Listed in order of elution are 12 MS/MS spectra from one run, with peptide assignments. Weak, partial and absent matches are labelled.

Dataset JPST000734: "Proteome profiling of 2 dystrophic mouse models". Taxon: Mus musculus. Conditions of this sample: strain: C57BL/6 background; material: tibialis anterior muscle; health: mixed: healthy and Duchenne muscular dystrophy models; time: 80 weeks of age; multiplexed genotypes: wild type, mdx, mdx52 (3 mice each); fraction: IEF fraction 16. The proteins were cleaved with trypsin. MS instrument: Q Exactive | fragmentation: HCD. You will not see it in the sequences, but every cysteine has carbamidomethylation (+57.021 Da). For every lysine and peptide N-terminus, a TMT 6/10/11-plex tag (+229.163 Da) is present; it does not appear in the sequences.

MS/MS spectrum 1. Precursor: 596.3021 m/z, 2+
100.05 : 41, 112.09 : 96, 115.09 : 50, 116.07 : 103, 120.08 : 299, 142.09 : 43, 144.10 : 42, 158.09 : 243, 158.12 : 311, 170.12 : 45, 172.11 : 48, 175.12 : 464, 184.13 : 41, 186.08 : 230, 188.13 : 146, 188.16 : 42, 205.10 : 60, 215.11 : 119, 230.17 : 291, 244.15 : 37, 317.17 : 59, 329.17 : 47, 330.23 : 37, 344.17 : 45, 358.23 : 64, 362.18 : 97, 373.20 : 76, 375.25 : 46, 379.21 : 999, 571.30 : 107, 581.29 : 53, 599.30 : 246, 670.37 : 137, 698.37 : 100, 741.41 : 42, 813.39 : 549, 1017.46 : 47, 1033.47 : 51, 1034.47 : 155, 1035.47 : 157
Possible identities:
* QD[Dehydrated]GSVDFGR [60%]
* QDGS[Dehydrated]VDFGR [20%]
The peaks do not settle the modification site.
What each peak is under the best match:
100.05 : 41 <?>, 112.09 : 96 <R-NH3 immonium>, 115.09 : 50 <?>, 116.07 : 103 <?>, 120.08 : 299 <F immonium>, 142.09 : 43 <?>, 144.10 : 42 <?>, 158.09 : 243 <y1-NH3+>, 158.12 : 311 <?>, 170.12 : 45 <?>, 172.11 : 48 <?>, 175.12 : 464 <y1+>, 184.13 : 41 <?>, 186.08 : 230 <?>, 188.13 : 146 <?>, 188.16 : 42 <?>, 205.10 : 60 <FG internal>, 215.11 : 119 <y2-NH3+>, 230.17 : 291 <whole tag>, 244.15 : 37 <?>, 317.17 : 59 <?>, 329.17 : 47 <?>, 330.23 : 37 <a1+>, 344.17 : 45 <?>, 358.23 : 64 <b1+>, 362.18 : 97 <y3-NH3+>, 373.20 : 76 <?>, 375.25 : 46 <?>, 379.21 : 999 <y3+>, 571.30 : 107 <a4+>, 581.29 : 53 <b4-H2O+>, 599.30 : 246 <b4+>, 670.37 : 137 <a5+>, 698.37 : 100 <b5+>, 741.41 : 42 <?>, 813.39 : 549 <b6+>, 1017.46 : 47 <?>, 1033.47 : 51 <?>, 1034.47 : 155 <?>, 1035.47 : 157 <?>

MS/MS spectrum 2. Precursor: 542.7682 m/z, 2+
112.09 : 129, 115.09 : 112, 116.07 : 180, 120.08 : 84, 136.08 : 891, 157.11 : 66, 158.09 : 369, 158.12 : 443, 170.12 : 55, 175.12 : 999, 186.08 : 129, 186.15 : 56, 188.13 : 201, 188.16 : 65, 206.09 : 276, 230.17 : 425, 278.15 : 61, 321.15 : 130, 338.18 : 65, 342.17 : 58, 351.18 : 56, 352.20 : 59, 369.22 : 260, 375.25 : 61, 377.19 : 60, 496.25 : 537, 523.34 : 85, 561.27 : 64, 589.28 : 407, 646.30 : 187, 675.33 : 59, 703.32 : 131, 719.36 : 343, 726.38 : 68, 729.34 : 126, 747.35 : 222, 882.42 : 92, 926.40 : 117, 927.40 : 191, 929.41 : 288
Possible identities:
* FDD[Dehydrated]GTYR [45%]
* FD[Dehydrated]DGTYR [45%]
The peaks do not settle the modification site.
What each peak is under the best match:
112.09 : 129 <R-NH3 immonium>, 115.09 : 112 <?>, 116.07 : 180 <?>, 120.08 : 84 <F immonium>, 136.08 : 891 <Y immonium>, 157.11 : 66 <y1-H2O+>, 158.09 : 369 <y1-NH3+>, 158.12 : 443 <?>, 170.12 : 55 <?>, 175.12 : 999 <y1+>, 186.08 : 129 <?>, 186.15 : 56 <?>, 188.13 : 201 <?>, 188.16 : 65 <?>, 206.09 : 276 <?>, 230.17 : 425 <whole tag>, 278.15 : 61 <?>, 321.15 : 130 <y2-NH3+>, 338.18 : 65 <y2+>, 342.17 : 58 <?>, 351.18 : 56 <?>, 352.20 : 59 <?>, 369.22 : 260 <?>, 375.25 : 61 <?>, 377.19 : 60 <?>, 496.25 : 537 <y4+>, 523.34 : 85 <?>, 561.27 : 64 <?>, 589.28 : 407 <b3+>, 646.30 : 187 <b4+>, 675.33 : 59 <?>, 703.32 : 131 <?>, 719.36 : 343 <a5+>, 726.38 : 68 <?>, 729.34 : 126 <b5-H2O+>, 747.35 : 222 <b5+>, 882.42 : 92 <?>, 926.40 : 117 <?>, 927.40 : 191 <?>, 929.41 : 288 <?>

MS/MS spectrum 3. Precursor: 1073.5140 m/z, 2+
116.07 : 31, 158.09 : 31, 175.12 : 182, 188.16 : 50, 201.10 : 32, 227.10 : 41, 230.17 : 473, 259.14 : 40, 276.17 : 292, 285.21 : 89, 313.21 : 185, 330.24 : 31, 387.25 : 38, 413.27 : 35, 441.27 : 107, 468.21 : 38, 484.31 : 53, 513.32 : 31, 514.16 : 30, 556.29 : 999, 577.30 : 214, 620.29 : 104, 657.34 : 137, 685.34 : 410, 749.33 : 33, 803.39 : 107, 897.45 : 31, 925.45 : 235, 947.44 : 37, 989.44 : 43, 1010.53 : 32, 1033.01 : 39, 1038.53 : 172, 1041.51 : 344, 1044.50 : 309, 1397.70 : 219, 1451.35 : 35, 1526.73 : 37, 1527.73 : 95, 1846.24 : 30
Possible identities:
* M[Oxidation]QDEPE[Methyl]LPGSPEATETR [85%]
PTMs: oxidation on M1 and methylation on E6
Bond coverage: 9 of 16
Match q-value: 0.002
What each peak is:
116.07 : 31 <?>, 158.09 : 31 <y1-NH3+>, 175.12 : 182 <y1+>, 188.16 : 50 <?>, 201.10 : 32 <?>, 227.10 : 41 <?>, 230.17 : 473 <whole tag>, 259.14 : 40 <y2-NH3+>, 276.17 : 292 <y2+>, 285.21 : 89 <?>, 313.21 : 185 <?>, 330.24 : 31 <?>, 387.25 : 38 <?>, 413.27 : 35 <?>, 441.27 : 107 <b2-CH4SO+>, 468.21 : 38 <PGSPE internal>, 484.31 : 53 <?>, 513.32 : 31 <?>, 514.16 : 30 <?>, 556.29 : 999 <b3-CH4SO+>, 577.30 : 214 <y5+>, 620.29 : 104 <b3+>, 657.34 : 137 <?>, 685.34 : 410 <b4-CH4SO+>, 749.33 : 33 <b4+>, 803.39 : 107 <y7+>, 897.45 : 31 <?>, 925.45 : 235 <b6-CH4SO+>, 947.44 : 37 <y9+>, 989.44 : 43 <b6+>, 1010.53 : 32 <?>, 1033.01 : 39 <?>, 1038.53 : 172 <b7-CH4SO+>, 1041.51 : 344 <parent-CH4SO++>, 1044.50 : 309 <y10+>, 1397.70 : 219 <y13+>, 1451.35 : 35 <?>, 1526.73 : 37 <y14+>, 1527.73 : 95 <?>, 1846.24 : 30 <?>

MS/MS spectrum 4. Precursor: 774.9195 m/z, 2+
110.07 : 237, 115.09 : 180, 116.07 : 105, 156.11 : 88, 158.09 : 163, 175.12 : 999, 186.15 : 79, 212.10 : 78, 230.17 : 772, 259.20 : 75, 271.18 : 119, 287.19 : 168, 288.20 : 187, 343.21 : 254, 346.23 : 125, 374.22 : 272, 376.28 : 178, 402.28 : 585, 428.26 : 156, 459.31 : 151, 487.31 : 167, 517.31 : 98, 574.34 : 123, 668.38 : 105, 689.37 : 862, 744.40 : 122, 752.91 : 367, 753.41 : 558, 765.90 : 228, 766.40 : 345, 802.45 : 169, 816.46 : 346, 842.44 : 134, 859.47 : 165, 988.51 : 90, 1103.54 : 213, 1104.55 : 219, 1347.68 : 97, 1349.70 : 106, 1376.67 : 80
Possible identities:
* GSLSDLGEDRLR with an M+2 precursor [90%]
PTMs: only the fixed ones
Bond coverage: 11 of 11
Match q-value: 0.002
What each peak is:
110.07 : 237 <?>, 115.09 : 180 <?>, 116.07 : 105 <?>, 156.11 : 88 <?>, 158.09 : 163 <y1-NH3+>, 175.12 : 999 <y1+>, 186.15 : 79 <?>, 212.10 : 78 <?>, 230.17 : 772 <whole tag>, 259.20 : 75 <a1+>, 271.18 : 119 <y2-NH3+>, 287.19 : 168 <b1+>, 288.20 : 187 <y2+>, 343.21 : 254 <?>, 346.23 : 125 <a2+>, 374.22 : 272 <b2+>, 376.28 : 178 <?>, 402.28 : 585 <?>, 428.26 : 156 <?>, 459.31 : 151 <a3+>, 487.31 : 167 <b3+>, 517.31 : 98 <?>, 574.34 : 123 <b4+>, 668.38 : 105 <?>, 689.37 : 862 <b5+>, 744.40 : 122 <?>, 752.91 : 367 <?>, 753.41 : 558 <?>, 765.90 : 228 <?>, 766.40 : 345 <?>, 802.45 : 169 <b6+>, 816.46 : 346 <?>, 842.44 : 134 <?>, 859.47 : 165 <b7+>, 988.51 : 90 <b8+>, 1103.54 : 213 <b9+>, 1104.55 : 219 <b9+ isotope>, 1347.68 : 97 <?>, 1349.70 : 106 <?>, 1376.67 : 80 <?>

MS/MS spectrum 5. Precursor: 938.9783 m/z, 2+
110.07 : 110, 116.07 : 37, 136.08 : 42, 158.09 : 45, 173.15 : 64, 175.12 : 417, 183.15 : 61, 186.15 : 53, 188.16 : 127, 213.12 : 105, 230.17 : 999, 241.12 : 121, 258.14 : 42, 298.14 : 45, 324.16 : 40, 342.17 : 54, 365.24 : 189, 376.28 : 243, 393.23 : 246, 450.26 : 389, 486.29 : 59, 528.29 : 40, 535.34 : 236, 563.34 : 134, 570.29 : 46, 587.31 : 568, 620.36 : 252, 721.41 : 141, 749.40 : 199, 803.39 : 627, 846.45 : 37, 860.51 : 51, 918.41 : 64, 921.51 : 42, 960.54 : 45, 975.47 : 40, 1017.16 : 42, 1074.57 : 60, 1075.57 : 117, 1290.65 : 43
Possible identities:
* YGIGEPLDSEPE[Methyl]TAR [85%]
PTMs: methylation on E12
Bond coverage: 10 of 14
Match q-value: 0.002
What each peak is:
110.07 : 110 <?>, 116.07 : 37 <?>, 136.08 : 42 <Y immonium>, 158.09 : 45 <y1-NH3+>, 173.15 : 64 <?>, 175.12 : 417 <y1+>, 183.15 : 61 <?>, 186.15 : 53 <?>, 188.16 : 127 <?>, 213.12 : 105 <PE[Methyl]-CO internal>, 230.17 : 999 <whole tag>, 241.12 : 121 <PE[Methyl] internal>, 258.14 : 42 <?>, 298.14 : 45 <?>, 324.16 : 40 <PE[Methyl]T-H2O internal>, 342.17 : 54 <PE[Methyl]T internal>, 365.24 : 189 <a1+>, 376.28 : 243 <?>, 393.23 : 246 <b1+>, 450.26 : 389 <b2+>, 486.29 : 59 <?>, 528.29 : 40 <?>, 535.34 : 236 <a3+>, 563.34 : 134 <b3+>, 570.29 : 46 <y5-NH3+>, 587.31 : 568 <y5+>, 620.36 : 252 <b4+>, 721.41 : 141 <a5+>, 749.40 : 199 <b5+>, 803.39 : 627 <y7+>, 846.45 : 37 <b6+>, 860.51 : 51 <?>, 918.41 : 64 <y8+>, 921.51 : 42 <?>, 960.54 : 45 <?>, 975.47 : 40 <?>, 1017.16 : 42 <?>, 1074.57 : 60 <b8+>, 1075.57 : 117 <?>, 1290.65 : 43 <b10+>

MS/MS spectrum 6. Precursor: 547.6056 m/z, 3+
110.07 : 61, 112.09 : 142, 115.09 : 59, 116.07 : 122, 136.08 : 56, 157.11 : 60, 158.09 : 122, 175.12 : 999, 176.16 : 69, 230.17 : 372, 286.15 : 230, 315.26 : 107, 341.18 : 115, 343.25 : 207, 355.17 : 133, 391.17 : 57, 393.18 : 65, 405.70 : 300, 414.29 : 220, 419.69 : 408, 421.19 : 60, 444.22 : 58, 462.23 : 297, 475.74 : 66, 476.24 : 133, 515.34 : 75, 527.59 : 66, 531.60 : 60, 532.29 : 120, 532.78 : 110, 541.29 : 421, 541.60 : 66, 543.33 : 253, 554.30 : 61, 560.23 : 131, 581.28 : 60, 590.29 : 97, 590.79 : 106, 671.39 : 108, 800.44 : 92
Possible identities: not identified

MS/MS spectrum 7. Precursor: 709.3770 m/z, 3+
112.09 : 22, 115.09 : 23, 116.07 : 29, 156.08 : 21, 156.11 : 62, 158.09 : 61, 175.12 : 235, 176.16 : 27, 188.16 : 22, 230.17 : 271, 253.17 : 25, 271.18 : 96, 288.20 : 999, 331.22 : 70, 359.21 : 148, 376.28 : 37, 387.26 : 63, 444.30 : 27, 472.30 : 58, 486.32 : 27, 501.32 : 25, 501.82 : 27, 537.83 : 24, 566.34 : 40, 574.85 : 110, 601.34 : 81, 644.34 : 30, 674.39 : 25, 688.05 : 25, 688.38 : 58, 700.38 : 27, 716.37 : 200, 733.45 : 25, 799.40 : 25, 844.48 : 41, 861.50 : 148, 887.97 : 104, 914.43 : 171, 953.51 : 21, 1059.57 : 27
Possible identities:
* ELEDM[Oxidation]N[Deamidated]QKLFDLR [95%]
PTMs: oxidation on M5 and deamidation on N6
Bond coverage: 7 of 12
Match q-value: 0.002
What each peak is:
112.09 : 22 <R-NH3 immonium>, 115.09 : 23 <?>, 116.07 : 29 <?>, 156.08 : 21 <?>, 156.11 : 62 <?>, 158.09 : 61 <y1-NH3+>, 175.12 : 235 <y1+>, 176.16 : 27 <?>, 188.16 : 22 <?>, 230.17 : 271 <whole tag>, 253.17 : 25 <?>, 271.18 : 96 <y2-NH3+>, 288.20 : 999 <y2+>, 331.22 : 70 <a1+>, 359.21 : 148 <b1+>, 376.28 : 37 <?>, 387.26 : 63 <?>, 444.30 : 27 <a2+>, 472.30 : 58 <b2+>, 486.32 : 27 <QK internal>, 501.32 : 25 <?>, 501.82 : 27 <y6-H2O++>, 537.83 : 24 <?>, 566.34 : 40 <y7-NH3++>, 574.85 : 110 <y7++>, 601.34 : 81 <b3+>, 644.34 : 30 <?>, 674.39 : 25 <?>, 688.05 : 25 <parent-CH4SO+++>, 688.38 : 58 <parent-CH4SO+++ isotope>, 700.38 : 27 <?>, 716.37 : 200 <b4+>, 733.45 : 25 <KLFD internal>, 799.40 : 25 <b5-CH4SO+>, 844.48 : 41 <?>, 861.50 : 148 <?>, 887.97 : 104 <?>, 914.43 : 171 <b6-CH4SO+>, 953.51 : 21 <?>, 1059.57 : 27 <?>

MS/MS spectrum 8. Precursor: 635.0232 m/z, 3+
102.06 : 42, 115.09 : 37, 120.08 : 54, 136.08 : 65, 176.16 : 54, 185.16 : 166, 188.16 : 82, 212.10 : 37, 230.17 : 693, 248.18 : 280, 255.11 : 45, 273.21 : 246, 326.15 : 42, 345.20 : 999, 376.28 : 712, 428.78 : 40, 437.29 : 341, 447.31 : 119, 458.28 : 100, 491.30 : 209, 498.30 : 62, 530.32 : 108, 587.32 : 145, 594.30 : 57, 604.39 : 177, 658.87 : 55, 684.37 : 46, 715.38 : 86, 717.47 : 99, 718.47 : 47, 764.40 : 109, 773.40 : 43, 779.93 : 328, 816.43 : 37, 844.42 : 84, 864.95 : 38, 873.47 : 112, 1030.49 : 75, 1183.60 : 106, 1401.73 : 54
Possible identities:
* N[Deamidated]LEQEADRLIDK [99%]
PTMs: deamidation on N1
Bond coverage: 10 of 11
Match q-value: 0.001
What each peak is:
102.06 : 42 <E immonium>, 115.09 : 37 <?>, 120.08 : 54 <?>, 136.08 : 65 <?>, 176.16 : 54 <?>, 185.16 : 166 <?>, 188.16 : 82 <?>, 212.10 : 37 <?>, 230.17 : 693 <whole tag>, 248.18 : 280 <?>, 255.11 : 45 <?>, 273.21 : 246 <?>, 326.15 : 42 <?>, 345.20 : 999 <b1+>, 376.28 : 712 <y1+>, 428.78 : 40 <y5-NH3++>, 437.29 : 341 <y5++>, 447.31 : 119 <?>, 458.28 : 100 <b2+>, 491.30 : 209 <y2+>, 498.30 : 62 <DRLI internal>, 530.32 : 108 <y7++>, 587.32 : 145 <b3+>, 594.30 : 57 <?>, 604.39 : 177 <y3+>, 658.87 : 55 <y9++>, 684.37 : 46 <?>, 715.38 : 86 <b4+>, 717.47 : 99 <y4+>, 718.47 : 47 <?>, 764.40 : 109 <b11++>, 773.40 : 43 <?>, 779.93 : 328 <y11++>, 816.43 : 37 <a5+>, 844.42 : 84 <b5+>, 864.95 : 38 <?>, 873.47 : 112 <?>, 1030.49 : 75 <b7+>, 1183.60 : 106 <?>, 1401.73 : 54 <?>

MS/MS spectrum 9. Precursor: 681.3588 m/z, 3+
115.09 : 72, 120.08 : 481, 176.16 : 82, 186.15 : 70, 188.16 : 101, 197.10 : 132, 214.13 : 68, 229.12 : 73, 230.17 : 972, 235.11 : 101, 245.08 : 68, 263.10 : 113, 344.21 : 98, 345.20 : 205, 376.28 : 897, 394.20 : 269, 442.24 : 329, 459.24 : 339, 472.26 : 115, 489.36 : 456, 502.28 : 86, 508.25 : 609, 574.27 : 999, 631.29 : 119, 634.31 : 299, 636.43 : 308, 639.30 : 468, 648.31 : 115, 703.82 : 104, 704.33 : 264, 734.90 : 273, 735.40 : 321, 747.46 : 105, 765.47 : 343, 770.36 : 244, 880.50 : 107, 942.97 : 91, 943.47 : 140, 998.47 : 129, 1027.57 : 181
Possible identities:
* NN[Deamidated]DGRIDFDEFLK [50%]
* N[Deamidated]NDGRIDFDEFLK [50%]
The peaks do not settle the modification site.
What each peak is under the best match:
115.09 : 72 <?>, 120.08 : 481 <F immonium>, 176.16 : 82 <?>, 186.15 : 70 <?>, 188.16 : 101 <?>, 197.10 : 132 <?>, 214.13 : 68 <GR internal>, 229.12 : 73 <ID internal>, 230.17 : 972 <whole tag>, 235.11 : 101 <DF-CO internal>, 245.08 : 68 <DE internal>, 263.10 : 113 <DF internal>, 344.21 : 98 <b1+>, 345.20 : 205 <?>, 376.28 : 897 <y1+>, 394.20 : 269 <b5++>, 442.24 : 329 <DGRI internal>, 459.24 : 339 <b2+>, 472.26 : 115 <?>, 489.36 : 456 <y2+>, 502.28 : 86 <?>, 508.25 : 609 <b7++>, 574.27 : 999 <b3+>, 631.29 : 119 <b4+>, 634.31 : 299 <?>, 636.43 : 308 <y3+>, 639.30 : 468 <b9++>, 648.31 : 115 <?>, 703.82 : 104 <b10++>, 704.33 : 264 <?>, 734.90 : 273 <y10++>, 735.40 : 321 <y10++ isotope>, 747.46 : 105 <y4-H2O+>, 765.47 : 343 <y4+>, 770.36 : 244 <b5-NH3+>, 880.50 : 107 <y5+>, 942.97 : 91 <?>, 943.47 : 140 <?>, 998.47 : 129 <b7-NH3+>, 1027.57 : 181 <y6+>

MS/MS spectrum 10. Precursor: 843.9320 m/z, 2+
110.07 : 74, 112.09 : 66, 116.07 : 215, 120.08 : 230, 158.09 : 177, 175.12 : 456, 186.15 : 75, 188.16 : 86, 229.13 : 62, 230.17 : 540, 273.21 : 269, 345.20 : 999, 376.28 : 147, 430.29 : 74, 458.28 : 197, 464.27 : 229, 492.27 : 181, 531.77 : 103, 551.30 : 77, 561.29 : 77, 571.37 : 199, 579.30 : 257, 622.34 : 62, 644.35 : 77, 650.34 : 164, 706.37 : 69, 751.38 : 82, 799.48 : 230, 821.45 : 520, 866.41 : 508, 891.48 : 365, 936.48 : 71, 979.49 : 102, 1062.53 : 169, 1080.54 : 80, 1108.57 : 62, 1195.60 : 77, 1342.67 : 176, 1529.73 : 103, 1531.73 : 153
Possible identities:
* DFSATDLTE[Methyl]FAAR [90%]
PTMs: methylation on E9
Bond coverage: 9 of 12
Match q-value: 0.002
What each peak is:
110.07 : 74 <?>, 112.09 : 66 <R-NH3 immonium>, 116.07 : 215 <?>, 120.08 : 230 <F immonium>, 158.09 : 177 <y1-NH3+>, 175.12 : 456 <y1+>, 186.15 : 75 <?>, 188.16 : 86 <?>, 229.13 : 62 <y2-NH3+>, 230.17 : 540 <whole tag>, 273.21 : 269 <?>, 345.20 : 999 <b1+>, 376.28 : 147 <?>, 430.29 : 74 <?>, 458.28 : 197 <?>, 464.27 : 229 <?>, 492.27 : 181 <b2+>, 531.77 : 103 <?>, 551.30 : 77 <a3+>, 561.29 : 77 <b3-H2O+>, 571.37 : 199 <?>, 579.30 : 257 <b3+>, 622.34 : 62 <a4+>, 644.35 : 77 <?>, 650.34 : 164 <b4+>, 706.37 : 69 <?>, 751.38 : 82 <b5+>, 799.48 : 230 <?>, 821.45 : 520 <y7+>, 866.41 : 508 <b6+>, 891.48 : 365 <?>, 936.48 : 71 <y8+>, 979.49 : 102 <b7+>, 1062.53 : 169 <b8-H2O+>, 1080.54 : 80 <b8+>, 1108.57 : 62 <y10+>, 1195.60 : 77 <y11+>, 1342.67 : 176 <y12+>, 1529.73 : 103 <?>, 1531.73 : 153 <?>

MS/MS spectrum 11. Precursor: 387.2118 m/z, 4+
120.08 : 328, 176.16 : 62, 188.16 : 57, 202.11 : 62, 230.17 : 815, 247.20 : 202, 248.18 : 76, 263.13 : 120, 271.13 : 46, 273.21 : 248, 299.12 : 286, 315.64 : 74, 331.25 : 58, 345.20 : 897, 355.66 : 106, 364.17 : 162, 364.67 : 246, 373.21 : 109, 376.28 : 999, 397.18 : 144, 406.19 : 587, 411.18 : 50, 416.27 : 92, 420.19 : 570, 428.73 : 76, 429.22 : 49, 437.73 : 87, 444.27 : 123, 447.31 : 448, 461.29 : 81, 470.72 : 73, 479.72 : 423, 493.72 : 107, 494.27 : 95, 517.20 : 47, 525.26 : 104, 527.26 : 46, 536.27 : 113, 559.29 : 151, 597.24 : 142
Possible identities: unassigned

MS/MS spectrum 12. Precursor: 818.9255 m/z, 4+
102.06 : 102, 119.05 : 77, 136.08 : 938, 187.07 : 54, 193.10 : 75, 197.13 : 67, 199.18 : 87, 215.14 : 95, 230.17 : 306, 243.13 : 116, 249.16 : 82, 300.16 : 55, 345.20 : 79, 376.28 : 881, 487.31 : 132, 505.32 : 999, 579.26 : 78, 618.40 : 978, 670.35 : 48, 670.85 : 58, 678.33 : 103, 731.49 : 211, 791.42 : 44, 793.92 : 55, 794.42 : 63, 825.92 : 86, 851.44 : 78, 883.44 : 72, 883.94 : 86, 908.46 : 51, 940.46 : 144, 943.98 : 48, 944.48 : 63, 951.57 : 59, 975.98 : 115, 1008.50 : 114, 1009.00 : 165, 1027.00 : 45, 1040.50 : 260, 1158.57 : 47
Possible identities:
* DSM[Oxidation]VLTW[Trp->Kynurenin]TRPVDDGGAEIEGYILEK [85%]
PTMs: oxidation on M3 and oxidation to kynurenine on W7
Bond coverage: 15 of 24
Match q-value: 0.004
What each peak is:
102.06 : 102 <E immonium>, 119.05 : 77 <?>, 136.08 : 938 <Y immonium>, 187.07 : 54 <EG internal>, 193.10 : 75 <?>, 197.13 : 67 <PV internal>, 199.18 : 87 <?>, 215.14 : 95 <LT internal>, 230.17 : 306 <whole tag>, 243.13 : 116 <EI internal>, 249.16 : 82 <?>, 300.16 : 55 <IEG internal>, 345.20 : 79 <b1+>, 376.28 : 881 <y1+>, 487.31 : 132 <y2-H2O+>, 505.32 : 999 <y2+>, 579.26 : 78 <b3+>, 618.40 : 978 <y3+>, 670.35 : 48 <b9++>, 670.85 : 58 <b9++ isotope>, 678.33 : 103 <b4+>, 731.49 : 211 <y4+>, 791.42 : 44 <b5+>, 793.92 : 55 <?>, 794.42 : 63 <?>, 825.92 : 86 <b12++>, 851.44 : 78 <?>, 883.44 : 72 <b13++>, 883.94 : 86 <b13++ isotope>, 908.46 : 51 <?>, 940.46 : 144 <b15++>, 943.98 : 48 <?>, 944.48 : 63 <?>, 951.57 : 59 <y6+>, 975.98 : 115 <b16++>, 1008.50 : 114 <?>, 1009.00 : 165 <?>, 1027.00 : 45 <?>, 1040.50 : 260 <b17++>, 1158.57 : 47 <?>